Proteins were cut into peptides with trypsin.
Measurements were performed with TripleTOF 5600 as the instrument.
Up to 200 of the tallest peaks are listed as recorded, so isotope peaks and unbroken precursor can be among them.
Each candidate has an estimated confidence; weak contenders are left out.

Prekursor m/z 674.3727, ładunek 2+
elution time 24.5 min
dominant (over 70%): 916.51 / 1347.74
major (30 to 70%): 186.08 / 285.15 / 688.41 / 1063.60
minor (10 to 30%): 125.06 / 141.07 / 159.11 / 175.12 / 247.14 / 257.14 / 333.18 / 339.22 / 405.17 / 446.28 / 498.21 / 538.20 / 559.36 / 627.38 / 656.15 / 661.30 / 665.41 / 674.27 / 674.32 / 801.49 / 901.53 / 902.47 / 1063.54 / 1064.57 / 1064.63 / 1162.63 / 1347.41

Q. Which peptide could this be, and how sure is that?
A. ANVFDIELLASR
Est. probability: 0.90

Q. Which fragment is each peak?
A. 916.51 [y8] | 1347.74 [precursor] | 285.15 [b3] | 688.41 [y6] | 186.08 [b2] | 1063.60 [y9] | 801.49 [y7] | 902.47 [b8] | 1162.63 [y10] | 333.18 [y3] | 559.36 [y5] | 446.28 [y4]

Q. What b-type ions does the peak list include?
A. b2, b3 and b8.

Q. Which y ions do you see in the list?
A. y3, y4, y5, y6, y7, y8, y9 and y10.

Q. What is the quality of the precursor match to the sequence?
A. The theoretical value, m/z 674.3670, yields a relative error of +8.5 ppm.

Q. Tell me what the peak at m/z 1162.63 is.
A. mz=1162.63; ion=y10; description=the last 10 residues (VFDIELLASR), charge 1+